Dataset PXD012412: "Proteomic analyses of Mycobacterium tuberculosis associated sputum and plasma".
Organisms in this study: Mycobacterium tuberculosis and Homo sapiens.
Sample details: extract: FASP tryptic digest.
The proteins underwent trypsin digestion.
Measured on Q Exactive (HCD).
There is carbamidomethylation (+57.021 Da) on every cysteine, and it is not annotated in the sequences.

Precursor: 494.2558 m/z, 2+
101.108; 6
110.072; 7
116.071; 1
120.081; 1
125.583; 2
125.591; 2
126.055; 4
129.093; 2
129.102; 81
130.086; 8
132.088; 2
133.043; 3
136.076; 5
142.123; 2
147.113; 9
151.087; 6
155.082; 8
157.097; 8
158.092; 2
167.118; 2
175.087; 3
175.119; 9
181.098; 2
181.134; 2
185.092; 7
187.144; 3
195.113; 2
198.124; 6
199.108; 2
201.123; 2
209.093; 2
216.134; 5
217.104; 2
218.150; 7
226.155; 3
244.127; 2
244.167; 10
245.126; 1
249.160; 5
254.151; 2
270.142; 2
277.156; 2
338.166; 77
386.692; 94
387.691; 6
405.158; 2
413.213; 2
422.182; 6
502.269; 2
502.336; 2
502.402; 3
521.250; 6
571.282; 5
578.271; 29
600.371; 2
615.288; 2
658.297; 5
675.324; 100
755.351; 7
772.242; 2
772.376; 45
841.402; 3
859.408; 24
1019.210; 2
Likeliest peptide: KSPPGVCSR [99%]
PTMs: only the fixed ones | Monoisotopic mass: 986.4967 Da | Precursor error: +0.3 ppm | Bonds covered: 7 of 8 | From protein: Alpha-2-antiplasmin (SERPINF2, P08697) | Position in protein: 64-72 | Cleavage: one end was not made by the enzyme | Order not fixed by the main ion series: C7-S8
Peak labels:
175.119,y1
422.182,y3
521.250,y4
578.271,y5
675.324,y6
338.166,y6²⁺
772.376,y7
386.692,y7²⁺
859.408,y8
216.134,b2
158.092,y1-NH3
245.126,y2-NH3
405.158,y3-NH3
658.297,y6-NH3
755.351,y7-NH3
841.402,y8-H2O
198.124,b2-H2O
199.108,b2-NH3
101.108,a1
129.102,int(GV-CO)
155.082,int(PG)
157.097,int(GV)
167.118,int(PP-CO)
185.092,int(SP)
195.113,int(PP)
254.151,int(PGV)
133.043,Imm-C(cam)